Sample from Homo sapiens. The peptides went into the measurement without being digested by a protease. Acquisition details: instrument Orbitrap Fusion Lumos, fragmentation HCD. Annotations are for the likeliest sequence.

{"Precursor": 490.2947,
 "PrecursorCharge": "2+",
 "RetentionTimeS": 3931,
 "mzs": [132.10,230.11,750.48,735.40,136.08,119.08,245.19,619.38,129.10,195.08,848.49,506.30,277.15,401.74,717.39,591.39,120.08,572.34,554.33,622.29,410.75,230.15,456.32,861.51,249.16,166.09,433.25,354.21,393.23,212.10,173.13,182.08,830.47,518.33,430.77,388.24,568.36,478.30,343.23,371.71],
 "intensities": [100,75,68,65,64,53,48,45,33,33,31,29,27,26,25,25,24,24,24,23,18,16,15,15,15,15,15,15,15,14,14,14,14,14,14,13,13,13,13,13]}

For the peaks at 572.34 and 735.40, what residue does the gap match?
They sit 163.06 apart, and that matches tyrosine (Y) (residue mass 163.06).

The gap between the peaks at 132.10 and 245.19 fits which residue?
The distance between the peaks is 113.09, which fits the residue mass of leucine or isoleucine (L/I), 113.08.

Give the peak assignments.
132.10 (y(1)); 245.19 (y(2)); 750.48 (y(6)); 230.11 (b(2)); 572.34 (b(5)); 735.40 (b(6)); 848.49 (b(7)); 861.51 (y(7)-NH3); 430.77 (y(7)-H2O^2); 212.10 (b(2)-H2O); 554.33 (b(5)-H2O); 717.39 (b(6)-H2O); 830.47 (b(7)-H2O); 230.15 (int TK); 249.16 (int LY-CO); 277.15 (int LY); 343.23 (int TKL); 506.30 (int TKLY); 518.33 (int KLYL); 136.08 (Imm-Y)

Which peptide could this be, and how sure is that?
#1 TQTKLYLI [0.98]

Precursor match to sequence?
The calculated m/z equals 490.2948; accordingly, the error equals -0.1 ppm.

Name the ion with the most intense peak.
The annotation at m/z 132.10 is y(1), which stands for the last residue (I), charge 1+.

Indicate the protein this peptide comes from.
SNF-related serine/threonine-protein kinase (SNRK, Q9NRH2), residues 84 to 91.